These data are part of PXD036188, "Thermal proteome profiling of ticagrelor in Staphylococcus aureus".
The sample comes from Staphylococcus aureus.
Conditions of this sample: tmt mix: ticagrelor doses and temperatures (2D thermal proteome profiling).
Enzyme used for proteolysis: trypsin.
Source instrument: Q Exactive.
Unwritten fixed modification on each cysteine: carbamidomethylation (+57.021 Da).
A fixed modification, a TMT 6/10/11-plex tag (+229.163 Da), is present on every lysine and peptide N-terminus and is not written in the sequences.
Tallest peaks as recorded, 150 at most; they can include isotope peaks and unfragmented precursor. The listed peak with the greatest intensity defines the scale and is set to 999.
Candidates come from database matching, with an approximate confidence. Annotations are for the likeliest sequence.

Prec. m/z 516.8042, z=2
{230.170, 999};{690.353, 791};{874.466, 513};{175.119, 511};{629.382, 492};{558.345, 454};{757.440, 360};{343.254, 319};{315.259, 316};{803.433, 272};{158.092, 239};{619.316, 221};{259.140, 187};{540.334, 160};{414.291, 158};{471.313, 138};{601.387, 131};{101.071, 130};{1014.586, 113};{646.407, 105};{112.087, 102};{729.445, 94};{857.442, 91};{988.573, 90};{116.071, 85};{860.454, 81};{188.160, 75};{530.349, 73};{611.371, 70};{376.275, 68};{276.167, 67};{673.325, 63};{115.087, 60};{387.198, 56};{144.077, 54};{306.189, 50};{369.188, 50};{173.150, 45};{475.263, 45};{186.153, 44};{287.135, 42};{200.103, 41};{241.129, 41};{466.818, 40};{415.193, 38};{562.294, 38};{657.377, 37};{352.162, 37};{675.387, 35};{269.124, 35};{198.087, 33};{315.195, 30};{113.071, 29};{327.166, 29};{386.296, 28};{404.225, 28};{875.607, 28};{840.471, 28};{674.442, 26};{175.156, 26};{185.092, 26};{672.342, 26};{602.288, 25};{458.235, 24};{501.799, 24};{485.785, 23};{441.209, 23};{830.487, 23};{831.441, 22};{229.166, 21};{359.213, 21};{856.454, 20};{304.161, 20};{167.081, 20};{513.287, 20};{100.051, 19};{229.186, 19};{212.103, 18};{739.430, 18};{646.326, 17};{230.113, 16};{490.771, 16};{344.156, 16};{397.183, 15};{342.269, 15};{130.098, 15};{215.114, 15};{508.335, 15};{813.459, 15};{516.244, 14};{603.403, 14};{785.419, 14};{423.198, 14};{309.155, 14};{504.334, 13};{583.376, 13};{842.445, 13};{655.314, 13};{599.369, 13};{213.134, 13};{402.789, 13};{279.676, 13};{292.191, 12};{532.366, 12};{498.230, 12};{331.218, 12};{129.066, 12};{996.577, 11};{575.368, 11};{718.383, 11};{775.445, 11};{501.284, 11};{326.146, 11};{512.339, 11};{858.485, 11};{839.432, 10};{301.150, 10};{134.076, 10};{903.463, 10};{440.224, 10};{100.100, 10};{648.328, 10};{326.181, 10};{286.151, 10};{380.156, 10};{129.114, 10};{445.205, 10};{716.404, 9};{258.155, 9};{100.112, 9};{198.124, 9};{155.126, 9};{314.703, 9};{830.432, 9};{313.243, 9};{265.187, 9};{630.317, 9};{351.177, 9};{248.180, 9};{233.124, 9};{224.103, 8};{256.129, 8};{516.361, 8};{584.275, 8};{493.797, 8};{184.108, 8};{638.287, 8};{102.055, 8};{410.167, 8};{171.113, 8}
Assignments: 230.170 is tag ion, 690.353 is y7+, 175.119 is y1+, 629.382 is b5+, 558.345 is b4+, 757.440 is b6+, 343.254 is b1+, 315.259 is a1+, 158.092 is y1-NH3+, 619.316 is y6+, 259.140 is y2-NH3+, 540.334 is b4-H2O+, 414.291 is b2+, 471.313 is b3+, 601.387 is a5+, 101.071 is immonium Q, 112.087 is immonium R-NH3, 729.445 is a6+, 530.349 is a4+, 611.371 is b5-H2O+, 276.167 is y2+, 673.325 is y7-NH3+, 387.198 is y3-NH3+, 475.263 is y4+, 287.135 is int SAQ, 200.103 is int AQ, 562.294 is y5+, 269.124 is int SAQ-H2O, 386.296 is a2+, 404.225 is y3+, 840.471 is b7-H2O+, 672.342 is y7-H2O+, 602.288 is y6-NH3+, 458.235 is y4-NH3+, 830.487 is a7+, 212.103 is int QT-H2O, 739.430 is b6-H2O+, 230.113 is int QT, 344.156 is int GSAQ, 129.066 is int AG, 858.485 is b7+, 301.150 is int AQT, 129.114 is immonium R, 258.155 is y2-H2O+
Best candidate: IAGSAQTR (prob. 99%)
Modified residues: only the fixed ones
Molecular formula: C40[13C]4H78N13[15N]O14
Monoisotopic mass: 1031.5926 Da
Precursor mass error: +1.2 ppm
Bonds covered: 7 of 7
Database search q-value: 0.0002
Observed mass: 1031.594 Da
Residues whose order the peaks leave open: none